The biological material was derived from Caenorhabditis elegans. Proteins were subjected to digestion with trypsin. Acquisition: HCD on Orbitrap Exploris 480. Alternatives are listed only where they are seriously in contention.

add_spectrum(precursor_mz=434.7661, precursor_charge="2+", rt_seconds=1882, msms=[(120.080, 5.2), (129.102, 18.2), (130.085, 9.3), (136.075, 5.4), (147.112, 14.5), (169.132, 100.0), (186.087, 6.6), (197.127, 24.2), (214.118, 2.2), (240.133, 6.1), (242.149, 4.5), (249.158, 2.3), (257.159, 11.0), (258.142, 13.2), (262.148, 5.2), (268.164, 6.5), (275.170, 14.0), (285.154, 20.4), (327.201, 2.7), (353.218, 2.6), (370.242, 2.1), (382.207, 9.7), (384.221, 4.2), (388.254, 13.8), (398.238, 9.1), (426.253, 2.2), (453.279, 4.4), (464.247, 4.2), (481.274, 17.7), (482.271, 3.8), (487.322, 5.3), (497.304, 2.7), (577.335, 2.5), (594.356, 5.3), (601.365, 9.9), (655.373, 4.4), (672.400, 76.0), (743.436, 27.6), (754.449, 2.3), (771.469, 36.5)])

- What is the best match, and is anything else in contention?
  PVANVLQK [99%]

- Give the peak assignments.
  - 129.10: y1-H2O
- 130.09: y1-NH3
- 147.11: y1
- 169.13: a2
- 186.09: int AN
- 197.13: b2
- 214.12: int NV
- 242.15: int LQ
- 257.16: y2-H2O
- 258.14: y2-NH3
- 268.16: b3
- 275.17: y2
- 285.15: int VAN
- 327.20: int NVL
- 370.24: y3-H2O
- 382.21: b4
- 384.22: int VANV
- 388.25: y3
- 398.24: int ANVL
- 426.25: p-NH3^2+
- 453.28: a5
- 464.25: b5-NH3
- 481.27: b5
- 487.32: y4
- 577.34: b6-NH3
- 594.36: b6
- 601.37: y5
- 655.37: y6-NH3
- 672.40: y6
- 754.45: y7-NH3
- 771.47: y7

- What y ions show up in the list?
  y1, y2, y3, y4, y5, y6 and y7.

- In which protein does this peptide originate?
  Nucleolar protein dao-5 (dao-5, Q9XVS4), residues 204 to 211.

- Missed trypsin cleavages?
  It has none.

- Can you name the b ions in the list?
  b2, b3, b4, b5 and b6.